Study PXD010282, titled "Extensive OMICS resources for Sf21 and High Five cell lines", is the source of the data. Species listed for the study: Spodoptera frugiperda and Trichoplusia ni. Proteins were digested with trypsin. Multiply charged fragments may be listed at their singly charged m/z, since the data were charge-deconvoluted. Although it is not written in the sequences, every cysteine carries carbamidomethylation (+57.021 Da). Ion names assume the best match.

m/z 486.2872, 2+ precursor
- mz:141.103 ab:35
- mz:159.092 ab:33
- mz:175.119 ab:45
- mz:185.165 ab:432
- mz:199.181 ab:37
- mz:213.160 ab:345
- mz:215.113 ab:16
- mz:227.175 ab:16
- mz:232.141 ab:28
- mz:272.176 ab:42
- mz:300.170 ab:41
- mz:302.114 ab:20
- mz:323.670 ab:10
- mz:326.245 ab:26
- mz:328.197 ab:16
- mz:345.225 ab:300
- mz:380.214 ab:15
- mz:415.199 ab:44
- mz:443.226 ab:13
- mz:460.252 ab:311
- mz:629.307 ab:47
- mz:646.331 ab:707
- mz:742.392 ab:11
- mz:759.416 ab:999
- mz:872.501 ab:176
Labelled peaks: 175.119 y1 +R; 232.141 y2 +G; 345.225 y3 +I; 460.252 y4 +D; 646.331 y5 +W; 323.670 y5^2; 759.416 y6 +L; 380.214 y6^2; 872.501 y7 +L; 213.160 b2 +VL; 326.245 b3 +L; 215.113 y2-NH3; 328.197 y3-NH3; 443.226 y4-NH3; 629.307 y5-NH3; 742.392 y6-NH3; 185.165 a2; 199.181 int. LL-CO; 227.175 int. LL; 272.176 int. LW-CO; 300.170 int. LW; 302.114 int. WD; 415.199 int. LWD; 159.092 imm(W)
Match: VLLWDIGR - 99%
Mass error: -0.2 ppm
Explained intensity: 99%
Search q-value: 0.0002
Observed mass: 970.560 Da
Residues the ladder does not order: none